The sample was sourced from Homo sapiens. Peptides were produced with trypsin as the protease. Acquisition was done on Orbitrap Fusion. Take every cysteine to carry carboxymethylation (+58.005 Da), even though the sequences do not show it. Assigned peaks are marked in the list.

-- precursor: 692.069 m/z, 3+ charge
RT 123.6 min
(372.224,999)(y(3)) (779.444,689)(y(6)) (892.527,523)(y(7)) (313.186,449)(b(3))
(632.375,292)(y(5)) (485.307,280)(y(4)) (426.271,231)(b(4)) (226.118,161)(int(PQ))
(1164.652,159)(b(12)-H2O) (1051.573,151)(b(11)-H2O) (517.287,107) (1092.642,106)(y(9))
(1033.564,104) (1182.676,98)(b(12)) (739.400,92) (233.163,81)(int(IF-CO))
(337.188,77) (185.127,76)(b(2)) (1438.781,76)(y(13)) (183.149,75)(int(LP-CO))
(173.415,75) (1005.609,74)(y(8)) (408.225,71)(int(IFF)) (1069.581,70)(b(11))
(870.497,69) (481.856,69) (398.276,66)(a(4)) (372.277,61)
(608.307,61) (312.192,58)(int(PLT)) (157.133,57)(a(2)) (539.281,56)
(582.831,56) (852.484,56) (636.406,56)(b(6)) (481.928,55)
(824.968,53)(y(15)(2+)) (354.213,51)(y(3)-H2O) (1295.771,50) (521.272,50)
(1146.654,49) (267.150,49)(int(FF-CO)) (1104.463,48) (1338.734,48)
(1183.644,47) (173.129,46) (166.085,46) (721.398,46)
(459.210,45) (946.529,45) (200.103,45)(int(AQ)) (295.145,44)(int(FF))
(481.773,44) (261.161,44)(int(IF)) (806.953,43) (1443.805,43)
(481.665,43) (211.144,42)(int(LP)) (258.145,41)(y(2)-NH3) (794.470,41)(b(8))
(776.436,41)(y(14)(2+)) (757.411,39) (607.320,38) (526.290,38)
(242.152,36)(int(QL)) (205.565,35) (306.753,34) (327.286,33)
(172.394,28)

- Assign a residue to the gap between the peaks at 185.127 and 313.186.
  A gap of 128.059 fits glutamine (Q), residue mass 128.059.

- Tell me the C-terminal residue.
  K (lysine).

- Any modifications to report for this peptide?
  The answer is no.

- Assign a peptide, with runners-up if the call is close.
  IAQLPLTGSTSIIFFLPQK
Posterior probability: 99%

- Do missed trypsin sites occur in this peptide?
  Missed sites: 0.

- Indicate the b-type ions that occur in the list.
  b2, b3, b4, b6, b8, b11 and b12.

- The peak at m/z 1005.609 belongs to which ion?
  The signal at m/z 1005.609 is annotated y(8): the last 8 residues (IIFFLPQK), charge 1+.

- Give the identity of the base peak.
  The ion y(3) accounts for m/z 372.224: the last 3 residues (PQK), charge 1+.